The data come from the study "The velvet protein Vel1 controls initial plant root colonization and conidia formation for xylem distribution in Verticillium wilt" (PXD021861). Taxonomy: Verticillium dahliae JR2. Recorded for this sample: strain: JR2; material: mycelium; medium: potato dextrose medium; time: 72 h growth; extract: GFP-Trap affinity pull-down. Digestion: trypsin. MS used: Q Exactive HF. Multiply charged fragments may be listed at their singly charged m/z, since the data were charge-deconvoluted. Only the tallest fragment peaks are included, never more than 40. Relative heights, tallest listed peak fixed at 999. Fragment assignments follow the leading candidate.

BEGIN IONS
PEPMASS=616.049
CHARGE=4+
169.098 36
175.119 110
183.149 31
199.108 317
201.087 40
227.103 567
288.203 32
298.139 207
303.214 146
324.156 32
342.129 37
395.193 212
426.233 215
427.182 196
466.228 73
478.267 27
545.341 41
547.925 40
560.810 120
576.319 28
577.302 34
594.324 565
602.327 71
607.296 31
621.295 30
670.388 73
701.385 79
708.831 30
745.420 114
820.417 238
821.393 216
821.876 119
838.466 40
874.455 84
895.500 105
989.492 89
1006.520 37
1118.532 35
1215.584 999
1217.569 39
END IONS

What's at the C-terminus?
Arginine, written R.

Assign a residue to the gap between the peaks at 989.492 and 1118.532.
Observed difference: 129.040. Matching residue: glutamate (E). Residue mass: 129.043.

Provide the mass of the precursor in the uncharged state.
Neutral mass: 2460.167 Da; formula: (m/z − 1.00728) × 4.

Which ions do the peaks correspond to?
175.12: y1; 303.21: y2; 545.34: y4; 745.42: y6; 874.46: y7; 989.49: y8; 1118.53: y9; 1215.58: y10; 547.93: y14^3; 426.23: b4; 594.32: b6; 820.42: b8; 576.32: b6-H2O; 577.30: b6-NH3; 169.10: internal-AP; 199.11: internal-PE-CO; 201.09: internal-EA; 227.10: internal-PE; 298.14: internal-APE; 324.16: internal-PEP; 342.13: internal-PED; 395.19: internal-APEP; 427.18: internal-EPEA

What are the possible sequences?
KAPEPAPEPEAEPEDEEALEKR
Certainty: near certain, 99%

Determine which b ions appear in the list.
b4, b6 and b8.

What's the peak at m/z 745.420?
m/z 745.420 is y6: the last 6 residues (EALEKR), charge 1+.